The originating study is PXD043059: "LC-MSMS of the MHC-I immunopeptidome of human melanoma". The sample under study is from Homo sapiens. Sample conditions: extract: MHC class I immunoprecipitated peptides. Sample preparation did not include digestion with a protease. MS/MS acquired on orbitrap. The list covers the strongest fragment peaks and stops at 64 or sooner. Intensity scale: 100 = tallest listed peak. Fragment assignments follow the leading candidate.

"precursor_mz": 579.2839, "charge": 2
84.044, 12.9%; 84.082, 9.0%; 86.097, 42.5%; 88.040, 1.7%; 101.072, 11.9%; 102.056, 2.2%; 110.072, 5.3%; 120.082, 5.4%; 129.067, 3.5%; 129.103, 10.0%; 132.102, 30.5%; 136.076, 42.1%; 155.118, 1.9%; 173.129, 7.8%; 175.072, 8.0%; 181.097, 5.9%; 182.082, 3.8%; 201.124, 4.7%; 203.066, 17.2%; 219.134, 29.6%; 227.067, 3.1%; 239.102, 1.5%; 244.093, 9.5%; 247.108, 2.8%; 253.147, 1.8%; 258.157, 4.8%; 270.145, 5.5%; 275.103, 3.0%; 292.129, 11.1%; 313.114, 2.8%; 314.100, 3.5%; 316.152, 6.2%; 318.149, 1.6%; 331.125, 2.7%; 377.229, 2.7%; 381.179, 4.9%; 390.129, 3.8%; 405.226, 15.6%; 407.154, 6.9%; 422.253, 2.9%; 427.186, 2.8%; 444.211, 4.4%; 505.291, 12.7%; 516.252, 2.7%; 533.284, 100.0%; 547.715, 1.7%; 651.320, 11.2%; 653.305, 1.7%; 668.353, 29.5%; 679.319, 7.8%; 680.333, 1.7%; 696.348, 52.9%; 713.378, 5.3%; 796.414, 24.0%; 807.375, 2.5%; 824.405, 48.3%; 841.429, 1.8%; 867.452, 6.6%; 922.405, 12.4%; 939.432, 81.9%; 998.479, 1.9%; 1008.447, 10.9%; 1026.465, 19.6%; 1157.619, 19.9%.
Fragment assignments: 84.044 -> imm Q-NH3, 86.097 -> imm L/I, 88.040 -> imm D, 101.072 -> imm Q, 120.082 -> imm F, 132.102 -> y1, 136.076 -> imm Y, 175.072 -> internal DS-CO, 201.124 -> y2-H2O, 203.066 -> internal DS, 219.134 -> y2, 244.093 -> internal QD, 258.157 -> b2, 292.129 -> internal QY, 313.114 -> internal QDS-H2O, 316.152 -> y3-H2O, 331.125 -> internal QDS, 377.229 -> a3, 405.226 -> b3, 444.211 -> y4-H2O, 505.291 -> a4, 516.252 -> b4-NH3, 533.284 -> b4, 668.353 -> a5, 679.319 -> b5-NH3, 696.348 -> b5, 796.414 -> a6, 807.375 -> b6-NH3, 824.405 -> b6, 922.405 -> b7-NH3, 939.432 -> b7, 1008.447 -> b8-H2O, 1026.465 -> b8
Sequence: RTFQYQDSL [99%]
Bonds covered: 7 of 8
Protein: Peroxisomal carnitine O-octanoyltransferase (CROT, Q9UKG9)